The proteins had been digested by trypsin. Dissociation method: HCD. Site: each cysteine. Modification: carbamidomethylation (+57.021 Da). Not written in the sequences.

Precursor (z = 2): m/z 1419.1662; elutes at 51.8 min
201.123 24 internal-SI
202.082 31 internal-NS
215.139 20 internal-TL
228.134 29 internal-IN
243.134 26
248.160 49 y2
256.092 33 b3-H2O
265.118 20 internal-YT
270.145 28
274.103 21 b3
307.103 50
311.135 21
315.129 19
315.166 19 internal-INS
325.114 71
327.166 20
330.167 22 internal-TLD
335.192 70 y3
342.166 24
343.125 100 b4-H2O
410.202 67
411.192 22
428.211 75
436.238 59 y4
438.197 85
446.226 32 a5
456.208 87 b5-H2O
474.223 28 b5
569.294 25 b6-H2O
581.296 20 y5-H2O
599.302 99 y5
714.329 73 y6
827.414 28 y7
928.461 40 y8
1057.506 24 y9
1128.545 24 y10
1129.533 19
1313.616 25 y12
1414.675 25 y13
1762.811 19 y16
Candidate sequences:
1. EGSSIINSTSVNAYTGQAETLDYTSTK (prob. 99%)
PTMs: none
Theoretical neutral mass: 2836.3250 Da
Mass error: -2.5 ppm
Explained intensity: 66%
Bonds covered: 14 of 26
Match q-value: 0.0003
Precursor neutral mass: 2836.318 Da